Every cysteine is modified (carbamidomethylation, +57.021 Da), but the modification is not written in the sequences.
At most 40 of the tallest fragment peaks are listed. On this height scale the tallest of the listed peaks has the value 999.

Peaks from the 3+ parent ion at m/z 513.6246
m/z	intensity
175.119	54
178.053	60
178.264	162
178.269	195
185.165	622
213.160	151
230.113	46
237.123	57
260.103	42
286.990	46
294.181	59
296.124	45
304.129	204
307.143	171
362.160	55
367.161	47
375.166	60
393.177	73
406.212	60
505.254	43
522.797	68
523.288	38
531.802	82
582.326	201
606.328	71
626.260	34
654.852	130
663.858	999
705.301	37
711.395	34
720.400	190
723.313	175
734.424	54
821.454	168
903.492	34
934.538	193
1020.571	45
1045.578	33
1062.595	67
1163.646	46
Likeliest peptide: VIYTQLSKTVVCK [0.99]
Monoisotopic mass: 1537.8538 Da | Cleavages seen: 10 of 12 | Species: Homo sapiens | Measured neutral mass: 1537.852 Da | Order not fixed by the main ion series: T9-V10, C12-K13
Assignments: 185.165 -> a2; 213.160 -> b2; 230.113 -> int. TQ; 307.143 -> y2; 375.166 -> int. YTQ-H2O; 393.177 -> int. YTQ; 406.212 -> y3; 522.797 -> y9-H2O^2; 523.288 -> y9-NH3^2; 531.802 -> y9^2; 582.326 -> y10^2; 606.328 -> y5; 654.852 -> y11-H2O^2; 663.858 -> y11^2; 711.395 -> y12-H2O^2; 720.400 -> y12^2; 734.424 -> y6; 821.454 -> y7; 934.538 -> y8; 1045.578 -> y9-NH3; 1062.595 -> y9; 1163.646 -> y10

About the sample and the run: The sample is from Homo sapiens. Sample details: material: recombinant IKKbeta with IkBalpha peptide. The proteins had been digested by trypsin. Recorded on Orbitrap Fusion Lumos.